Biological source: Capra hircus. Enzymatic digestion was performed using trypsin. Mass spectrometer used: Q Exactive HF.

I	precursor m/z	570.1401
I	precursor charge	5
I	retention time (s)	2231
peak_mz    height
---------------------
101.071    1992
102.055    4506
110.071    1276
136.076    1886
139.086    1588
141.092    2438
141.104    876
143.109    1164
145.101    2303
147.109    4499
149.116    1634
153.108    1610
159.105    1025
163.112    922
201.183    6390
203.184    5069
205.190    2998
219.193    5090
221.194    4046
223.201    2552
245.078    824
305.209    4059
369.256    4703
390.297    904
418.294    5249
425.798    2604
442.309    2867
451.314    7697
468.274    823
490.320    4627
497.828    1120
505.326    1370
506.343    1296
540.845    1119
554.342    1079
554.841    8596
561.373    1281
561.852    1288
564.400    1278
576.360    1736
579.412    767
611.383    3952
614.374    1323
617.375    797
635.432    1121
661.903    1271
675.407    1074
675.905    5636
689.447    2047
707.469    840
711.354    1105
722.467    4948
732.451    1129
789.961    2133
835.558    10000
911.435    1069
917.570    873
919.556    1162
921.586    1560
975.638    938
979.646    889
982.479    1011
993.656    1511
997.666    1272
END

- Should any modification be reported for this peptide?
  Yes, this peptide carries an iTRAQ 8-plex tag on the N-terminus, an iTRAQ 8-plex tag on K1, an iTRAQ 8-plex tag on K12 and an iTRAQ 8-plex tag on K13.

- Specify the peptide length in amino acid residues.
  13 residues in total.

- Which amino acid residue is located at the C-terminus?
  Lysine, written K.

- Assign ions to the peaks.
  451.314 (y1+ +K(+304.21)), 442.309 (y2++ +K(+304.21)), 506.343 (y3++ +Q), 369.256 (b1++ +(+304.21)-K(+304.21)), 425.798 (b2++ +L), 979.646 (b3+ +E), 490.320 (b3++), 554.841 (b4++ +E), 611.383 (b5++ +L), 675.905 (b6++ +E), 732.451 (b7++ +L), 789.961 (b8++ +D), 993.656 (y3-H2O+), 497.828 (y3-NH3++), 561.852 (y4-NH3++), 101.071 (immonium Q), 102.055 (immonium E), 305.209 (tag ion)

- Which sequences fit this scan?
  {"(+304.21)-K(+304.21)LEELELDEQQK(+304.21)K(+304.21)": "confident, 99%"}